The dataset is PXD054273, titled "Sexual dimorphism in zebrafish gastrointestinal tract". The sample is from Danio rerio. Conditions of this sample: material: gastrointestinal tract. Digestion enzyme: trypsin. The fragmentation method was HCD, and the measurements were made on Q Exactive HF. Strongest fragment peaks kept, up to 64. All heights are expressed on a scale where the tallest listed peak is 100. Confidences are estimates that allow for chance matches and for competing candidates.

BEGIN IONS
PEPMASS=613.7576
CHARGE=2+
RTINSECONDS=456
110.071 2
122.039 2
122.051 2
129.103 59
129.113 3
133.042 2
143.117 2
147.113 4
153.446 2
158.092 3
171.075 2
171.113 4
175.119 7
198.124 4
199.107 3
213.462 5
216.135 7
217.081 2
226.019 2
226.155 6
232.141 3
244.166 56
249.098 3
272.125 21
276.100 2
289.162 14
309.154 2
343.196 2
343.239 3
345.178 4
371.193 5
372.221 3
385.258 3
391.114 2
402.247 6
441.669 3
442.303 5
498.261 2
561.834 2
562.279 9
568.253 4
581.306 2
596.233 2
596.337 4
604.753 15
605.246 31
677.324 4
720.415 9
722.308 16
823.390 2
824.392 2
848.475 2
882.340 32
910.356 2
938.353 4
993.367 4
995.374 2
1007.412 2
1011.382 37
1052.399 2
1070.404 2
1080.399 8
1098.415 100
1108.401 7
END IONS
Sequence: KSEC[+57.0215]C[+57.0215]C[+57.0215]LGGR (prob. 0.99)
PTMs: carbamidomethylation on C4, carbamidomethylation on C5 and carbamidomethylation on C6; Molecular formula: C45H79N17O17S3; Calculated monoisotopic mass: 1225.5002 Da; Bond coverage: 9 of 9; Precursor neutral mass: 1225.501 Da; Order not fixed by the main ion series: none
Assigned peaks:
- 1098.415: y9
- 1011.382: y8
- 882.340: y7
- 605.246: p-NH3++
- 722.308: y6
- 604.753: p-H2O++
- 289.162: y3
- 562.279: y5
- 1080.399: y9-H2O
- 175.119: y1
- 216.135: b2
- 402.247: y4
- 198.124: b2-H2O
- 171.113: internal LG
- 993.367: y8-H2O
- 345.178: b3
- 938.353: b7
- 232.141: y2
- 129.113: immonium R
- 441.669: y7++
- 158.092: y1-NH3
- 199.107: b2-NH3
- 133.042: immonium C(cam)
- 143.117: internal LG-CO
- 1052.399: b9
- 995.374: b8
- 217.081: internal SE
- 910.356: a7